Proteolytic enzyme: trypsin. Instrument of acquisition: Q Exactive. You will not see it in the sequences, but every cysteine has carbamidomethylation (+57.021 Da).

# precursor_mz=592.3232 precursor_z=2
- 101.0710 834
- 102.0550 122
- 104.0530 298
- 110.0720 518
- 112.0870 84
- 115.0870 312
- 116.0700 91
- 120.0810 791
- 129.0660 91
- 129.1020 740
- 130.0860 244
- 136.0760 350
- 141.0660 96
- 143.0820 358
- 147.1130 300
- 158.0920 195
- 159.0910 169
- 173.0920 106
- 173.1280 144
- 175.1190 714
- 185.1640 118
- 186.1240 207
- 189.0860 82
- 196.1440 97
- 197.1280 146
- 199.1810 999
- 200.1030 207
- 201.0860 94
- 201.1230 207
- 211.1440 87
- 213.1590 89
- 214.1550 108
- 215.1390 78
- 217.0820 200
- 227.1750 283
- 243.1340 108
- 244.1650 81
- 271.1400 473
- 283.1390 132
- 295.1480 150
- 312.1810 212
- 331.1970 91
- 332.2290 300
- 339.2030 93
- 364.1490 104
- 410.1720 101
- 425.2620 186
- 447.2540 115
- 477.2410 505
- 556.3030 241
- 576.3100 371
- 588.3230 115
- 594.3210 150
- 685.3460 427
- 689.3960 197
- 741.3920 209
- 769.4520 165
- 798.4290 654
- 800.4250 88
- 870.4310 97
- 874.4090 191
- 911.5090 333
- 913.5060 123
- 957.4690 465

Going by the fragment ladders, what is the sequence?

The precursor, m/z 592.3232 with charge state 2+, has neutral mass 1182.632 Da.

In the y series, reading runs from the C-terminus and begins at water plus a proton (19.018):
y1 147.1130: +128.0952 = K
y3 332.2290: +185.1160 = a gap, perhaps G + K
y4 447.2540: +115.0250 = D
y5 594.3210: +147.0670 = F
y6 741.3920: +147.0710 = F
y7 870.4310: +129.0390 = E
y8 957.4690: +87.0380 = S
Whole peptide (MH+) minus the last y ion: 226.17 = a mass that would fit L/I + L/I

Reading, N- to C-terminus: [226.17 Da]SEFFD[185.1160 Da]K (unresolved stretches are given as masses).

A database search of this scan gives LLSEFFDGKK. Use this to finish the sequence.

The gap of 226.17 is LL, calculated 226.168.
The gap of 185.1160 is GK, calculated 185.116.
Whole peptide: calculated 1182.628 Da, measured 1182.632.

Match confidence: firm, 99%
Fragment ions: 147.11: y(1) | 332.23: y(3) | 447.25: y(4) | 594.32: y(5) | 741.39: y(6) | 870.43: y(7) | 957.47: y(8) | 227.18: b(2) | 129.10: y(1)-H2O | 130.09: y(1)-NH3 | 576.31: y(5)-H2O | 199.18: a(2) | 364.15: SEF internal | 410.17: FFD internal | 102.06: imm E | 120.08: imm F